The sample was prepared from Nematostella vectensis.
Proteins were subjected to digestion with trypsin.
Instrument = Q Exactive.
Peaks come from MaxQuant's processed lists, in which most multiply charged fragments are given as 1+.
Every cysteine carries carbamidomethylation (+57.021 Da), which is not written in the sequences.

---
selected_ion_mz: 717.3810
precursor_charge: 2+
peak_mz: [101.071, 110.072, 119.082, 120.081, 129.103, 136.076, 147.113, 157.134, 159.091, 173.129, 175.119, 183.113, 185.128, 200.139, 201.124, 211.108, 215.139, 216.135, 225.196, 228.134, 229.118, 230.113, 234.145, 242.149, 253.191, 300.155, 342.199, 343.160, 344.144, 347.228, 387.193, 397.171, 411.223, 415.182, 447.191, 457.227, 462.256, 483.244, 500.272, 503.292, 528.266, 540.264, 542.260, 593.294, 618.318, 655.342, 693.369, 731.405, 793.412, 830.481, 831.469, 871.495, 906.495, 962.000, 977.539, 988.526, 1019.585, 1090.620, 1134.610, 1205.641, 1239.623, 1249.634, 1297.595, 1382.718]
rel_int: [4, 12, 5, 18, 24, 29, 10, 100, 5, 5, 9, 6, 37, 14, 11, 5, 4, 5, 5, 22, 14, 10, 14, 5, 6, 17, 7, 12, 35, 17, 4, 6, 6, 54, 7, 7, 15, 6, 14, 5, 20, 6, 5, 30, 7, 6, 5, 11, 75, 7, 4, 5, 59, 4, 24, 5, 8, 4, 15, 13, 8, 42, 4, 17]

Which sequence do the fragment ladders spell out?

The precursor is at m/z 717.3810, its charge is 2+, and its neutral mass is 1432.747 Da.

y series, read from the C-terminus, starting from water plus a proton (19.018):
y1 147.113: +128.095 = K
y2 234.145: +87.032 = S
y3 347.228: +113.083 = L/I
y4 462.256: +115.028 = D
y5 593.294: +131.038 = M
y7 793.412: +200.118 = maybe L/I + S, or T + V; order not shown
y8 906.495: +113.083 = L/I
y9 1019.585: +113.090 = L/I
y10 1134.610: +115.025 = D
y11 1249.634: +115.024 = D
Step from the final y ion to the whole peptide (MH+): 184.12 = maybe A + L/I; order not shown

Beginning at a proton (1.007), read the b ions from the N-terminus:
b2 185.128: +184.121 = maybe A + L/I; order not shown
b3 300.155: +115.027 = D
b4 415.182: +115.027 = D
b5 528.266: +113.084 = L/I

Reading, N- to C-terminus: <184.121>DDLL<200.118>MDLSK (unresolved stretches are given as masses). Mass does not tell L from I, so L stands for either.

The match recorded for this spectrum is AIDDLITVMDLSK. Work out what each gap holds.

AI weighs 184.121, for the gap of 184.121.
TV weighs 200.116, for the gap of 200.118.
The peptide's calculated mass is 1432.748 Da.

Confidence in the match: 99%
Peak annotations:
  147.11 y1+
  234.15 y2+
  347.23 y3+
  462.26 y4+
  593.29 y5+
  793.41 y7+
  906.50 y8+
  1019.59 y9+
  1134.61 y10+
  1249.63 y11+
  185.13 b2+
  300.16 b3+
  415.18 b4+
  528.27 b5+
  129.10 y1-H2O+
  216.14 y2-H2O+
  397.17 b4-H2O+
  157.13 a2+
  500.27 a5+
  173.13 int. TV-CO
  183.11 int. TV-H2O
  201.12 int. TV
  215.14 int. IT
  229.12 int. ID
  344.14 int. IDD
  447.19 int. TVMD
  457.23 int. IDDL